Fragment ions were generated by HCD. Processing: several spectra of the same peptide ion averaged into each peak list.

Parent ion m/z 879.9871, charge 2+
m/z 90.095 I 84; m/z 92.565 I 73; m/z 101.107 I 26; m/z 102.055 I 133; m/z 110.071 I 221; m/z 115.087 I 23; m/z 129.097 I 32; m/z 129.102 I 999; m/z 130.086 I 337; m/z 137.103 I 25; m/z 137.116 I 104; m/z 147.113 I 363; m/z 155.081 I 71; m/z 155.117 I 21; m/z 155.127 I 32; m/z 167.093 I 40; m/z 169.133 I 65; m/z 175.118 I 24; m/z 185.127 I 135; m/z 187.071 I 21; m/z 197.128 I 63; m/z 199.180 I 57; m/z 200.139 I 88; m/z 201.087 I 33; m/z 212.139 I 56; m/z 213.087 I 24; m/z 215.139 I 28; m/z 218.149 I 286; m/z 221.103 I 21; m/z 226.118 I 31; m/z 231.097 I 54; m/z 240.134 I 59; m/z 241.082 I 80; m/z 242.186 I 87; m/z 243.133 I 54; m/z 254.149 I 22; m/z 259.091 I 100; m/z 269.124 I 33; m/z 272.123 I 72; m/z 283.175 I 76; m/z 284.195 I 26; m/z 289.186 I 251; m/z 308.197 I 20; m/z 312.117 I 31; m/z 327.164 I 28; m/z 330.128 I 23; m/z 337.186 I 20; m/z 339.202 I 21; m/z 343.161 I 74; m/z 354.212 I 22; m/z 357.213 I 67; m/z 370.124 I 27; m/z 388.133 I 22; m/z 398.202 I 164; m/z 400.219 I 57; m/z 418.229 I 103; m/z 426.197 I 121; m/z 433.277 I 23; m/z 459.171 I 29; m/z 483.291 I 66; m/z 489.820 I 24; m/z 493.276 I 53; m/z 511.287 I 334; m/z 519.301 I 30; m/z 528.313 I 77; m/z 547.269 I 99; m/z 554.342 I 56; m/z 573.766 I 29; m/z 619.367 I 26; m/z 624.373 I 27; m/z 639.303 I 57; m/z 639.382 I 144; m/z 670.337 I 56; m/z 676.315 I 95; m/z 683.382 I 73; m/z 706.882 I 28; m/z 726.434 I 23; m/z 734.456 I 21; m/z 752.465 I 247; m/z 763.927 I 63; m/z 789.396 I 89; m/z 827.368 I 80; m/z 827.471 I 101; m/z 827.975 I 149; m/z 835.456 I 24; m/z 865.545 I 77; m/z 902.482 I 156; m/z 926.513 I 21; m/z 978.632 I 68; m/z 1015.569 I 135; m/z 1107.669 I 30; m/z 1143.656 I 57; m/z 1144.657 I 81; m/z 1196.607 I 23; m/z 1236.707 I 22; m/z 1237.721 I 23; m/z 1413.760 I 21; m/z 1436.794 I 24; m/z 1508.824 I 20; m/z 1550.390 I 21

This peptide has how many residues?
It has 15 residues.

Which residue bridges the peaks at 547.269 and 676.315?
For a gap of 129.046, the match is glutamate (E), with residue mass 129.043.

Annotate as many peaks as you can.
{"immonium K": 101.107, "immonium E": 102.055, "y1-18": 129.102, "y1-17": 130.086, "y1": 147.113, "y2-18": 200.139, "y2": 218.149, "b2": 242.186, "int EAA": 272.123, "y3": 289.186, "int EEA-18": 312.117, "int EEA": 330.128, "b3-18": 339.202, "b3": 357.213, "int EEE-18": 370.124, "int EEE": 388.133, "y4-18": 400.219, "y4": 418.229, "int EEEA": 459.171, "y5": 547.269, "y6": 676.315, "y7": 789.396, "y8": 902.482, "y9": 1015.569, "y10": 1143.656, "y10 13C": 1144.657}

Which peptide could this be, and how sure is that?
  IKDAM[Carbamidomethyl]KLLIEEEAAK 98%

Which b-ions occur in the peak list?
b2 and b3.